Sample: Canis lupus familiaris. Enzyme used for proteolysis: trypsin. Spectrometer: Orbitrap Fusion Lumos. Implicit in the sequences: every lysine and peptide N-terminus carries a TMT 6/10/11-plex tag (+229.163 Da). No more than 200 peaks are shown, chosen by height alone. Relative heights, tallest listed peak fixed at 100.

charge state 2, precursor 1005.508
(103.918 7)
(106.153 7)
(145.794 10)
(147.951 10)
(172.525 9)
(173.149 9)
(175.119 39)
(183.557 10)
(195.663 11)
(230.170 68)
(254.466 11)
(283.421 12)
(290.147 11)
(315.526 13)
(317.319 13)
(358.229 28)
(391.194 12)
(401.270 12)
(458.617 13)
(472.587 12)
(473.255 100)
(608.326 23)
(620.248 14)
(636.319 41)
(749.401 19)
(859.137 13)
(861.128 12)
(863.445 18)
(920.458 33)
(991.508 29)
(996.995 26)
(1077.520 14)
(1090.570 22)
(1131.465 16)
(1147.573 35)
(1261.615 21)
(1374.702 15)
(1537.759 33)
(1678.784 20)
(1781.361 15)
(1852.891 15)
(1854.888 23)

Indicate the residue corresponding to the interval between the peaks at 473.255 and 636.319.
That is a gap of 163.064, so it matches tyrosine (Y) (residue mass 163.063).

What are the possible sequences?
QDYLNGAVSGSVQATDR (high, 99%)

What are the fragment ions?
y1: 175.119
y2: 290.147
y3: 391.194
y12: 1147.573
y13: 1261.615
y14: 1374.702
y15: 1537.759
b1: 358.229
b2: 473.255
b3: 636.319
b4: 749.401
b5: 863.445
b6: 920.458
b7: 991.508
b8: 1090.570
a3: 608.326
p-NH3++: 996.995
whole tag: 230.170

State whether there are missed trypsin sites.
Zero missed sites.

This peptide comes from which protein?
E2 ubiquitin-conjugating enzyme (UBE2Q1, A0A8C0PFH3), residues 239 to 255.

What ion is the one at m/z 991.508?
mz=991.508; ion=b7; description=the first 7 residues (QDYLNGA), charge 1+

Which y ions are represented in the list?
y1, y2, y3, y12, y13, y14 and y15.